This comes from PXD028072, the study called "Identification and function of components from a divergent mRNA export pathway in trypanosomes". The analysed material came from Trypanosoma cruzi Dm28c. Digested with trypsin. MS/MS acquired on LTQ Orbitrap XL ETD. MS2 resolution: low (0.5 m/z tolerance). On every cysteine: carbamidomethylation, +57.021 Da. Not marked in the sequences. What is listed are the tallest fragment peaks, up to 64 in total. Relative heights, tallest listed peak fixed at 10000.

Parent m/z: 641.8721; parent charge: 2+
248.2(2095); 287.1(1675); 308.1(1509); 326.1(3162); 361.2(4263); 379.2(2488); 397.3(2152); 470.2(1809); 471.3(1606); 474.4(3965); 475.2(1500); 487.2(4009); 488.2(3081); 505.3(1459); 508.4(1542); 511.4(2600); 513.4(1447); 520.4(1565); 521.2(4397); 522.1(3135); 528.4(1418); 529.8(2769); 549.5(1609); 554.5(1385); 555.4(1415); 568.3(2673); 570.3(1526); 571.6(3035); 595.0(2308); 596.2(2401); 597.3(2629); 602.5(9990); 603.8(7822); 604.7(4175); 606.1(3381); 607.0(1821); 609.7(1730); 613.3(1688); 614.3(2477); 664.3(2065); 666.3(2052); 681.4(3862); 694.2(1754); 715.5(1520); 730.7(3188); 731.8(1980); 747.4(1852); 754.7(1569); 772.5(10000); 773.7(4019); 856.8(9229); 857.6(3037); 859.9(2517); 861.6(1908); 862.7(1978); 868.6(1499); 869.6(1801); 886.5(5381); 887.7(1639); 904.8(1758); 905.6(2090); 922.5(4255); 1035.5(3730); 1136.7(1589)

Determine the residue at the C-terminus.
Lysine (K).

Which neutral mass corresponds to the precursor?
The calculation (m/z − 1.00728) × 2 returns 1281.730 Da.

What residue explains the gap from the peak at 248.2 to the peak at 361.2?
The gap amounts to 113.0; the matching residue is leucine or isoleucine (L/I) at residue mass 113.1.

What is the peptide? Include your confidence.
{"[-17.0265]-QLTANGIQILTK": "secure"}

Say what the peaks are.
y2	248.2
b3-H2O	308.1
b3	326.1
y3	361.2
b4-H2O	379.2
b4	397.3
y4	474.4
y4 13C	475.2
b5	511.4
y10 2+	529.8
b6	568.3
y5	602.5
b7-NH3	664.3
b7	681.4
y6	715.5
y7	772.5
y8-H2O	868.6
y8	886.5
b9	922.5
b10	1035.5
b11	1136.7